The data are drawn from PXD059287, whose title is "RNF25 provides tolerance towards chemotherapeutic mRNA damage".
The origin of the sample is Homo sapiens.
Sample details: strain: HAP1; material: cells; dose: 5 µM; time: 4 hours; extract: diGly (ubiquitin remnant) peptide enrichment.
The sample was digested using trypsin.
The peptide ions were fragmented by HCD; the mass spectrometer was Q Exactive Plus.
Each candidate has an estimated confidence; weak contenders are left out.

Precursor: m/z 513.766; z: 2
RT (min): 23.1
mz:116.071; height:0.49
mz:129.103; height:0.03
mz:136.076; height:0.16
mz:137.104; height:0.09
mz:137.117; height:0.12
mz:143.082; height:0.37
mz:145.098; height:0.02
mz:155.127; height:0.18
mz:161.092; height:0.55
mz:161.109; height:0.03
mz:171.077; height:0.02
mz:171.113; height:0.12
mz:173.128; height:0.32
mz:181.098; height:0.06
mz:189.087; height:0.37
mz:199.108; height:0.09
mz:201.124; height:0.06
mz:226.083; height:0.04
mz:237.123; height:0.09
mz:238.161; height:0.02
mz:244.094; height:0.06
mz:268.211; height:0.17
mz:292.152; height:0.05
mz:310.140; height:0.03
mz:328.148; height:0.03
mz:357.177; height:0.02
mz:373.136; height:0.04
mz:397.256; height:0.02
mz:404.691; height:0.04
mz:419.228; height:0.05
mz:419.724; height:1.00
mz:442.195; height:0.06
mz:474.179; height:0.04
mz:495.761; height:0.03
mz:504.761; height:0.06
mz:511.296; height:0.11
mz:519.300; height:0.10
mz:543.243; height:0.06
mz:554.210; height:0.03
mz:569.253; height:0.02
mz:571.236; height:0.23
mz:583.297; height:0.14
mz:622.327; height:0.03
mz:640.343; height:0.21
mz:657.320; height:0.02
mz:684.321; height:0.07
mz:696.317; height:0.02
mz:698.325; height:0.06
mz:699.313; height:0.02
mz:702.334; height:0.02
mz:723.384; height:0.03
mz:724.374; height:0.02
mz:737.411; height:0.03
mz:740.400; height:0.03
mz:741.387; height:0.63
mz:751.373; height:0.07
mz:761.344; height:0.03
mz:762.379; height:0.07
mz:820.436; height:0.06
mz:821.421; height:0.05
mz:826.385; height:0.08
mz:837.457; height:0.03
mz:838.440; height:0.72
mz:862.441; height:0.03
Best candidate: STPTENELK(+8)
Reliability: 99%
Chemical formula: C36[13C]6H71N9[15N]2O18 | Intensity explained: 65% | Bonds covered: 7 of 8 | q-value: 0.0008 | From protein: Trafficking protein particle complex subunit 2-like protein (TRAPPC2L, Q9UL33) | Order taken from the database: S1-T2
Peak assignments: 155.127 y1; 268.211 y2; 397.256 y3; 511.296 y4; 640.343 y5; 741.387 y6; 838.440 y7; 419.724 y7^2; 189.087 b2; 137.117 y1-H2O; 622.327 y5-H2O; 723.384 y6-H2O; 820.436 y7-H2O; 821.421 y7-NH3; 171.077 b2-H2O; 161.092 a2; 504.761 prec-H2O^2; 171.113 int TP-CO; 181.098 int TP-H2O; 199.108 int TP; 226.083 int EN-H2O; 244.094 int EN; 310.140 int PTE-H2O; 328.148 int PTE; 357.177 int NEL; 373.136 int ENE; 442.195 int PTEN; 571.236 int PTENE; 684.321 int PTENEL